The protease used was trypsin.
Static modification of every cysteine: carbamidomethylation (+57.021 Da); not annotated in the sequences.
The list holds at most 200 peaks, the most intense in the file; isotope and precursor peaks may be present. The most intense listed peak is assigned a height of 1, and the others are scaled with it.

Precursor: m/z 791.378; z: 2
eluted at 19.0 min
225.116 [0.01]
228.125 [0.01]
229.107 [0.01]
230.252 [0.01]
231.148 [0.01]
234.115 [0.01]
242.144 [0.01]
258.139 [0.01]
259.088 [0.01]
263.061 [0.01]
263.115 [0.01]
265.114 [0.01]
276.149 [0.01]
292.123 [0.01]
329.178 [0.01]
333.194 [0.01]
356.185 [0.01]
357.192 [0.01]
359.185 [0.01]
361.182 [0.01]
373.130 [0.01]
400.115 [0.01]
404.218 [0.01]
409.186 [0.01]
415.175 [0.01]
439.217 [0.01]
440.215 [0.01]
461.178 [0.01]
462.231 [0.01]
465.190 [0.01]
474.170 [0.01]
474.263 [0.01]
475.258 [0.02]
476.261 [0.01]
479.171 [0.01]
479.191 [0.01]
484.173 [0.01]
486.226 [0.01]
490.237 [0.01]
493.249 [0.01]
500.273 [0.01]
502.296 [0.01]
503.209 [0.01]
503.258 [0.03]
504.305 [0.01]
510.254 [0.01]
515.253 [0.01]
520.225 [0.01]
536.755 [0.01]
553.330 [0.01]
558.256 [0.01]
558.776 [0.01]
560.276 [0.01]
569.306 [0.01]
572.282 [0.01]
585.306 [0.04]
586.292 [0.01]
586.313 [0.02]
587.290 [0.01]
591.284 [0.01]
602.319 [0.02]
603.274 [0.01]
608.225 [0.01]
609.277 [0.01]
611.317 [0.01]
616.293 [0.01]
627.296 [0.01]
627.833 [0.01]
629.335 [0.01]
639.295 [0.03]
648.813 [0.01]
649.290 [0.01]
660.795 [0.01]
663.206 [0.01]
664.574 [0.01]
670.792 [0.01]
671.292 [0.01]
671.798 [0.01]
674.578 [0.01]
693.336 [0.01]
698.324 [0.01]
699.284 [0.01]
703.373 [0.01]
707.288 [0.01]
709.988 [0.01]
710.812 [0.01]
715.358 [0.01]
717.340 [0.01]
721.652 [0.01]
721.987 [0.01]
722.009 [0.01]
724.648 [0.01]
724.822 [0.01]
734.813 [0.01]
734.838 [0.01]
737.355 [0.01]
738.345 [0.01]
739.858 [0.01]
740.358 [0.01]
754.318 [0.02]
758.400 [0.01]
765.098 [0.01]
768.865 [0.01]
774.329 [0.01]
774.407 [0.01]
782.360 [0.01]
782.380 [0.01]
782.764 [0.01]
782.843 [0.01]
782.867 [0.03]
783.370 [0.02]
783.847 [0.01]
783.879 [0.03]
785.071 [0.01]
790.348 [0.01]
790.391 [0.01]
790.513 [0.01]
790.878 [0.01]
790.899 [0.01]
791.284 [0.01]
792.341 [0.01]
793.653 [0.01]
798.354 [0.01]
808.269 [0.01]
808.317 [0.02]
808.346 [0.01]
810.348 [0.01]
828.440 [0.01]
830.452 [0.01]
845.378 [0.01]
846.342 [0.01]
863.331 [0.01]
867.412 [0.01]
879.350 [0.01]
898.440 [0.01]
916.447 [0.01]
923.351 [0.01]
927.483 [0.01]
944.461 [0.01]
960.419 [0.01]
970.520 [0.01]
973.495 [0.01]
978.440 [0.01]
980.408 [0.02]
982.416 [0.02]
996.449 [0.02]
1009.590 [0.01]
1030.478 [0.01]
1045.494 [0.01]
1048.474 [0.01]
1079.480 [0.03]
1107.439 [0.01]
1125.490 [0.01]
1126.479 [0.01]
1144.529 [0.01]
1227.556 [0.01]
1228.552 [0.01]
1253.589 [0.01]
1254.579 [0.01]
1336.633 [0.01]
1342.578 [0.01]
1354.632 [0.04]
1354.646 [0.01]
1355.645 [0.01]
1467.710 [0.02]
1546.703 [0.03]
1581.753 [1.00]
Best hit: NLTKEEIDEAYEK (confidence 90%)
Monoisotopic mass: 1580.7570 Da; Intensity explained: 62%; Bonds covered: 10 of 12; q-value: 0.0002; Stretches of unproven order: Y11-K13
Explained peaks: 329.18: b3, 439.22: y3, 510.25: y4, 536.76: b9++, 572.28: b10++, 627.30: y10++, 639.30: y5, 715.36: b6, 754.32: y6, 782.38: precursor-H2O++, 782.87: precursor-NH3++, 783.37: precursor-NH3++ 13C, 783.88: precursor-NH3++ 13C2, 828.44: b7, 867.41: y7, 978.44: y8-H2O, 996.45: y8, 1125.49: y9, 1253.59: y10, 1336.63: y11-H2O, 1354.63: y11, 1355.65: y11 13C, 1467.71: y12, 1581.75: precursor
Probable co-eluting peptide: IQNFVTACQNGDSK (2+, m/z 791.36): 503.26: b4, 703.37: b6, 774.41: b7, 808.32: y7, 980.41: y9, 1079.48: y10